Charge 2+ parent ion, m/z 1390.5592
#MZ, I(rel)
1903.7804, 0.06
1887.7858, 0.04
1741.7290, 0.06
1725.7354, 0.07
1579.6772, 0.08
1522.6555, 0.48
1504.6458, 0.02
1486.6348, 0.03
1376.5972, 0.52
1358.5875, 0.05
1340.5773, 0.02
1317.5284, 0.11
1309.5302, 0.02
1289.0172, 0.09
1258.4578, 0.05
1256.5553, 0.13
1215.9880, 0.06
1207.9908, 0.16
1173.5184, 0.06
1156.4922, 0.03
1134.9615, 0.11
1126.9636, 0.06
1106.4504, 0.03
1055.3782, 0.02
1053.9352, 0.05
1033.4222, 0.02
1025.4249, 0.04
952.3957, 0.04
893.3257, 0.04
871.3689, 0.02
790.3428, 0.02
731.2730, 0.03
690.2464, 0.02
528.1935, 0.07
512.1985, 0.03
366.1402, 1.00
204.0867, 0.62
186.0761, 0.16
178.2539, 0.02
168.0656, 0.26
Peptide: none found
Precursor neutral mass: 2779.104 Da

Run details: Source organism: Homo sapiens. Sample details: material: blood plasma IgG; clinical group: healthy control. Digestion was done with trypsin. Acquisition details: instrument Orbitrap Fusion Lumos, fragmentation HCD.